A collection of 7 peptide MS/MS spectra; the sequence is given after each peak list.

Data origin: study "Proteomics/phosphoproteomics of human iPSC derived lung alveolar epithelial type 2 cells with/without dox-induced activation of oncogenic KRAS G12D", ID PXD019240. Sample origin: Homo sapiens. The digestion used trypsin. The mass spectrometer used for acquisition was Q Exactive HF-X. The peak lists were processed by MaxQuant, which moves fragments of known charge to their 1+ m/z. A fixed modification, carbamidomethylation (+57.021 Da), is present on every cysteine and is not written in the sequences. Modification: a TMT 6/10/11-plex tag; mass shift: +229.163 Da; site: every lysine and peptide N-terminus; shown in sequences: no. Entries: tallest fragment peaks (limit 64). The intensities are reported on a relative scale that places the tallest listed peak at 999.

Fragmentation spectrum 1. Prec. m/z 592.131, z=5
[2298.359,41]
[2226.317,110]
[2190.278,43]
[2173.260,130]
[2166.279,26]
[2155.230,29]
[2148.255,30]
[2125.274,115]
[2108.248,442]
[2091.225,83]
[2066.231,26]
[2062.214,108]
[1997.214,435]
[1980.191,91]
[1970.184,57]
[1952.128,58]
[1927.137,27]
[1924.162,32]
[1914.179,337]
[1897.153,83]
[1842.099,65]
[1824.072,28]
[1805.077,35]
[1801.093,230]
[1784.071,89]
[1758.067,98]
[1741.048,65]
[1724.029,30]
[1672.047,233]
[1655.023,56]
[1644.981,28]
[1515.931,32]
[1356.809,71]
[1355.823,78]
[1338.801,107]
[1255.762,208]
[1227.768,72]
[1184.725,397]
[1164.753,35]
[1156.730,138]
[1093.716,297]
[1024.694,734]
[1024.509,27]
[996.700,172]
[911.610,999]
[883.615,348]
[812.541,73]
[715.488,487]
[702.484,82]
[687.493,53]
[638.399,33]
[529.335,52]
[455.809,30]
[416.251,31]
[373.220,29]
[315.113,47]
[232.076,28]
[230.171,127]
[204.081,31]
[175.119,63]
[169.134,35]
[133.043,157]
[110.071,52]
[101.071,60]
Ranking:
1. WLHNEDQMAVEKLSDGIRK, 0.90
Modifications: only the fixed ones | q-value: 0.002 | Taxon: Homo sapiens | Order not shown by the fragments: H3-D6, M8-D15, G16-K19
Peak identities: [(101.071, "immonium Q"), (110.071, "immonium H"), (230.171, "whole tag"), (416.251, "b1"), (529.335, "b2"), (638.399, "a3"), (702.484, "y4"), (1024.509, "b6"), (1805.077, "y12")]

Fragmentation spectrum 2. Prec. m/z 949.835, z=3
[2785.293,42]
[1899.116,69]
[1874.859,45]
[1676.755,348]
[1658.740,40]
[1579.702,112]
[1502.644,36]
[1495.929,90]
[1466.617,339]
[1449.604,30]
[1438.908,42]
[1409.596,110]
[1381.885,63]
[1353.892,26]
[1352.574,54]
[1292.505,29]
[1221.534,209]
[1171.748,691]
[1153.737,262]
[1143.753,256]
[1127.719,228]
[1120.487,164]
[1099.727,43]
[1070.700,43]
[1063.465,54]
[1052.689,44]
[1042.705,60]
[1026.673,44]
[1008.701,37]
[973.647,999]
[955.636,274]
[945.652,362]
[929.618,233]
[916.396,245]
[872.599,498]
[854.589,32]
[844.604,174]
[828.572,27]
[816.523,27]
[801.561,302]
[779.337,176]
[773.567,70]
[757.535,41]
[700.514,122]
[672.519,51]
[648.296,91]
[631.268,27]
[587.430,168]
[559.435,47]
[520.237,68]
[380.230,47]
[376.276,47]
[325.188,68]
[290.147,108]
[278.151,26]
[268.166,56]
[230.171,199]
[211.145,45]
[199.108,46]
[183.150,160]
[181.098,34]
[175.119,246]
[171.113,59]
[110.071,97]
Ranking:
1. KLTATPTPLGGMTGFHMQTEDR, 0.99
Modifications: only the fixed ones | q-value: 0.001 | Taxon: Homo sapiens | Order not shown by the fragments: T19-E20
Peak identities: [(110.071, "immonium H"), (171.113, "int. LG"), (175.119, "y1"), (181.098, "int. TP-18"), (183.150, "int. PL-28"), (199.108, "int. TP"), (211.145, "int. PL"), (230.171, "whole tag"), (268.166, "int. PLG"), (290.147, "y2"), (325.188, "int. PLGG"), (520.237, "y4"), (559.435, "a1"), (587.430, "b1"), (631.268, "y5-17"), (648.296, "y5"), (672.519, "a2"), (700.514, "b2"), (773.567, "a3"), (779.337, "y6"), (801.561, "b3"), (844.604, "a4"), (854.589, "b4-18"), (872.599, "b4"), (916.396, "y7"), (945.652, "a5"), (955.636, "b5-18"), (973.647, "b5"), (1042.705, "a6"), (1052.689, "b6-18"), (1063.465, "y8"), (1070.700, "b6"), (1120.487, "y9"), (1143.753, "a7"), (1153.737, "b7-18"), (1171.748, "b7"), (1221.534, "y10"), (1352.574, "y11"), (1353.892, "a9"), (1381.885, "b9"), (1409.596, "y12"), (1438.908, "b10"), (1449.604, "y13-17"), (1466.617, "y13"), (1495.929, "b11"), (1579.702, "y14"), (1658.740, "y15-18"), (1676.755, "y15"), (1874.859, "y17")]

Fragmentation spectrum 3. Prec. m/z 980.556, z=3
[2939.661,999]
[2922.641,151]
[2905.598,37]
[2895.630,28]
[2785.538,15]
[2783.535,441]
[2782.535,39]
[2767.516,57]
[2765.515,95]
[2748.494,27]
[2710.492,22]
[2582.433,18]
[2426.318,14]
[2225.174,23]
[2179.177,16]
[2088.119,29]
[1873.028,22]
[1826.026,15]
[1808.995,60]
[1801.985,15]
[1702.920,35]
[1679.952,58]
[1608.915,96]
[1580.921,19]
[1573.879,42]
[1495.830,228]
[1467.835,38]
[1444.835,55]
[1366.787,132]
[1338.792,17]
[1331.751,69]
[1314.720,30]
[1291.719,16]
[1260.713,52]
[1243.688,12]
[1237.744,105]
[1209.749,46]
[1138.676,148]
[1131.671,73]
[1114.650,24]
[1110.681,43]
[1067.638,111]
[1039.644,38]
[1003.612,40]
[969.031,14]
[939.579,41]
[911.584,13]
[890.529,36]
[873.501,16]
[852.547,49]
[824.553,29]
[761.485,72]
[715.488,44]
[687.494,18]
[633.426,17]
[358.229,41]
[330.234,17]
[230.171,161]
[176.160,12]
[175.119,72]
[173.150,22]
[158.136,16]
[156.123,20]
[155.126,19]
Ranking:
1. QKHSQAVEELAEQLEQTKR, 0.99
Modifications: only the fixed ones | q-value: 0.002 | Taxon: Homo sapiens | Order not shown by the fragments: T17-K18
Peak identities: [(175.119, "y1"), (230.171, "whole tag"), (330.234, "a1"), (358.229, "b1"), (633.426, "y3"), (687.494, "a2"), (715.488, "b2"), (761.485, "y4"), (824.553, "a3"), (852.547, "b3"), (873.501, "y5-17"), (890.529, "y5"), (911.584, "a4"), (939.579, "b4"), (969.031, "b13^2"), (1003.612, "y6"), (1039.644, "a5"), (1067.638, "b5"), (1110.681, "a6"), (1114.650, "y7-17"), (1131.671, "y7"), (1138.676, "b6"), (1209.749, "a7"), (1237.744, "b7"), (1243.688, "y8-17"), (1260.713, "y8"), (1291.719, "y18^2"), (1314.720, "y9-17"), (1331.751, "y9"), (1338.792, "a8"), (1366.787, "b8"), (1444.835, "y10"), (1467.835, "a9"), (1495.830, "b9"), (1573.879, "y11"), (1580.921, "a10"), (1608.915, "b10"), (1679.952, "b11"), (1702.920, "y12"), (1801.985, "y13"), (1808.995, "b12"), (1873.028, "y14"), (2088.119, "y16"), (2179.177, "b15"), (2225.174, "y17"), (2582.433, "y18"), (2939.661, "precursor")]

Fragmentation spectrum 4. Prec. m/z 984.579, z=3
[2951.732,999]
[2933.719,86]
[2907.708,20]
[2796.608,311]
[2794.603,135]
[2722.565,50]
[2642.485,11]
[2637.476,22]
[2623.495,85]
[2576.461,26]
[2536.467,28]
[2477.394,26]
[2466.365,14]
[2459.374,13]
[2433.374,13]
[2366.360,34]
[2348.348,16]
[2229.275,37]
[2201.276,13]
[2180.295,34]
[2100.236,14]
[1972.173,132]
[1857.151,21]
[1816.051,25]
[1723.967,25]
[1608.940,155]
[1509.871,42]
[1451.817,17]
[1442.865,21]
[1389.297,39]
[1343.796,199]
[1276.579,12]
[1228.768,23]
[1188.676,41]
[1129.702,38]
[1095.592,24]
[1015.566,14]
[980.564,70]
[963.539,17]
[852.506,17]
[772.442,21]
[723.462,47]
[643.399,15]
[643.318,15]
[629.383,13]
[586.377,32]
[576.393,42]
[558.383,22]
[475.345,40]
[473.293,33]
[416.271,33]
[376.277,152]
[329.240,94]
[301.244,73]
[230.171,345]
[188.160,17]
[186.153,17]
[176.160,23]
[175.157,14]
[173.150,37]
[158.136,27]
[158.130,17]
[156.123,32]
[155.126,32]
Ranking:
1. VSGLGEKVDVGKDQEFTVK, 0.99
Modifications: only the fixed ones | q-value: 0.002 | Taxon: Homo sapiens | Order not shown by the fragments: G11-K12
Peak identities: [(230.171, "whole tag"), (301.244, "a1"), (329.240, "b1"), (376.277, "y1"), (416.271, "b2"), (473.293, "b3"), (475.345, "y2"), (558.383, "y3-18"), (576.393, "y3"), (586.377, "b4"), (629.383, "int. DVGK"), (643.399, "b5"), (723.462, "y4"), (772.442, "b6"), (852.506, "y5"), (963.539, "y6-17"), (980.564, "y6"), (1095.592, "y7"), (1129.702, "b7"), (1188.676, "b16^2"), (1228.768, "b8"), (1343.796, "b9"), (1442.865, "b10"), (1509.871, "y9"), (1608.940, "y10"), (1723.967, "y11"), (1857.151, "b12"), (1972.173, "b13"), (2100.236, "b14"), (2180.295, "y13"), (2201.276, "a15"), (2229.275, "b15"), (2348.348, "y15-18"), (2366.360, "y15"), (2459.374, "b17-18"), (2477.394, "b17"), (2536.467, "y17"), (2576.461, "b18"), (2623.495, "y18"), (2951.732, "precursor")]

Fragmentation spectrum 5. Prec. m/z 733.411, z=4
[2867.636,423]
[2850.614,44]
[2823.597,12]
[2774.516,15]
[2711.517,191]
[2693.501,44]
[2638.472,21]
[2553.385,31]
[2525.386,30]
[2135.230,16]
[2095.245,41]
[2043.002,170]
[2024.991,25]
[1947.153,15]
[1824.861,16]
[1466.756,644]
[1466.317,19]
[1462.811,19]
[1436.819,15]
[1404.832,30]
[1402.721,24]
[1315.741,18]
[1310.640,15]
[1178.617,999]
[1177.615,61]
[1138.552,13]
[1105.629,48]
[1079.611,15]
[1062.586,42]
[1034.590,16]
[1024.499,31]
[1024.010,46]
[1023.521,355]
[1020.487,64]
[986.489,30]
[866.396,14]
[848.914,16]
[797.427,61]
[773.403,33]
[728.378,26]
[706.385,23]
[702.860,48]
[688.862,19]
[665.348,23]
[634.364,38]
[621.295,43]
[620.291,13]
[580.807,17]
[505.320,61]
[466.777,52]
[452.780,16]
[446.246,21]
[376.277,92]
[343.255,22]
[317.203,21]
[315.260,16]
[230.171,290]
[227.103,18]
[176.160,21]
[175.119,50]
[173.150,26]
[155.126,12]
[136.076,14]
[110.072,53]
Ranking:
1. ISGGNDKQGFPM[+15.9949]KQGVLTHGR, 0.90
Modifications: oxidation on M12 | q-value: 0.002 | Taxon: Homo sapiens | Order not shown by the fragments: S2-D6, K7-G9, P11-G20
Peak identities: [(110.072, "immonium H"), (175.119, "y1"), (230.171, "whole tag"), (315.260, "a1"), (343.255, "b1"), (773.403, "b6"), (1315.741, "b9"), (1404.832, "y11-64"), (1462.811, "b10")]

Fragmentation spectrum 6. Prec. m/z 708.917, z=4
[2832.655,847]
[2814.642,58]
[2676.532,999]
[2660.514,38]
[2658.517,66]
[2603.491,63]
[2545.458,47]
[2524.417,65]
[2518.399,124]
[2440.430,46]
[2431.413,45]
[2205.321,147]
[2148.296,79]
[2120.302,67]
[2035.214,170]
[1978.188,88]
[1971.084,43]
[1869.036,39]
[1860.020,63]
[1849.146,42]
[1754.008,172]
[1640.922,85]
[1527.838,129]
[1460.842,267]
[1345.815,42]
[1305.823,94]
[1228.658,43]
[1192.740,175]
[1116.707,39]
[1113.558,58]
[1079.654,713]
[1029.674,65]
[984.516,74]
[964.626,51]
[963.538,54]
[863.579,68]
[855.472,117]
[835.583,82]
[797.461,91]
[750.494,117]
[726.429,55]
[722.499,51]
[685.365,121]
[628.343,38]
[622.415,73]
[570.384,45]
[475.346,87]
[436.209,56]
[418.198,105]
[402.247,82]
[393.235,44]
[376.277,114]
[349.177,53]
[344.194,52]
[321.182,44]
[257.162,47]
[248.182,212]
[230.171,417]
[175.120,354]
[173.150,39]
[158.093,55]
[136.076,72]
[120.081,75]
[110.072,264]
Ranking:
1. YKITDIIGKEEGIGPENLR, 0.99
Modifications: only the fixed ones | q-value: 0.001 | Taxon: Homo sapiens | Order not shown by the fragments: G8-K9, P15-E16
Peak identities: [(136.076, "immonium Y"), (158.093, "y1-17"), (175.120, "y1"), (230.171, "whole tag"), (393.235, "b1"), (402.247, "y3"), (628.343, "y5"), (685.365, "y6"), (722.499, "a2"), (750.494, "b2"), (835.583, "a3"), (855.472, "y8"), (863.579, "b3"), (964.626, "b4"), (984.516, "y9"), (1079.654, "b5"), (1113.558, "y10"), (1192.740, "b6"), (1305.823, "b7"), (1345.815, "b8-17"), (1527.838, "y12"), (1640.922, "y13"), (1754.008, "y14"), (1849.146, "b10"), (1869.036, "y15"), (1978.188, "b11"), (2035.214, "b12"), (2120.302, "a13"), (2148.296, "b13"), (2205.321, "b14"), (2431.413, "b16"), (2440.430, "y18"), (2545.458, "b17"), (2832.655, "precursor")]

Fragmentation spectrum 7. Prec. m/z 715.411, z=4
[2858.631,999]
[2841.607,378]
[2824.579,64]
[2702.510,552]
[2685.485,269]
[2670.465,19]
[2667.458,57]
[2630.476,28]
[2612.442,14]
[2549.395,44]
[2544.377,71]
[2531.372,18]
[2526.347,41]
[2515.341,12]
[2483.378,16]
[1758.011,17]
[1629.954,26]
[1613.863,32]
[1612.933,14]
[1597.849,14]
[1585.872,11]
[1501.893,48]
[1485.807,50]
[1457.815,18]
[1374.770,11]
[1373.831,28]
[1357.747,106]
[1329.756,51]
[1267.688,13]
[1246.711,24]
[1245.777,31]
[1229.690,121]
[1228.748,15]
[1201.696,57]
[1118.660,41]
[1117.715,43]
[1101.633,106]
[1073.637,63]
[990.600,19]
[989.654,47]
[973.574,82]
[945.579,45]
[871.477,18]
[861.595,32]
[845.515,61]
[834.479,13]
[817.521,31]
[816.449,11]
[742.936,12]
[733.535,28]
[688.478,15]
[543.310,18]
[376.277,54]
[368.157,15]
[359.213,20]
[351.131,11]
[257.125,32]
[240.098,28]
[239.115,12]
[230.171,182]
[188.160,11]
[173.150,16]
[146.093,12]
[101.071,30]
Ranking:
1. EKEQQQQQQQQQQKK, 0.99
Modifications: only the fixed ones | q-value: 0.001 | Taxon: Homo sapiens | Order not shown by the fragments: K2-E3
Peak identities: [(101.071, "immonium Q"), (230.171, "whole tag"), (359.213, "b1"), (376.277, "y1"), (688.478, "a2"), (733.535, "y2"), (742.936, "y8-17^2"), (817.521, "a3"), (845.515, "b3"), (861.595, "y3"), (871.477, "b10^2"), (945.579, "a4"), (973.574, "b4"), (989.654, "y4"), (1073.637, "a5"), (1101.633, "b5"), (1117.715, "y5"), (1201.696, "a6"), (1228.748, "y6-17"), (1229.690, "b6"), (1245.777, "y6"), (1329.756, "a7"), (1357.747, "b7"), (1373.831, "y7"), (1457.815, "a8"), (1485.807, "b8"), (1501.893, "y8"), (1585.872, "a9"), (1612.933, "y9-17"), (1613.863, "b9"), (1629.954, "y9"), (1758.011, "y10"), (2483.378, "b14"), (2858.631, "precursor")]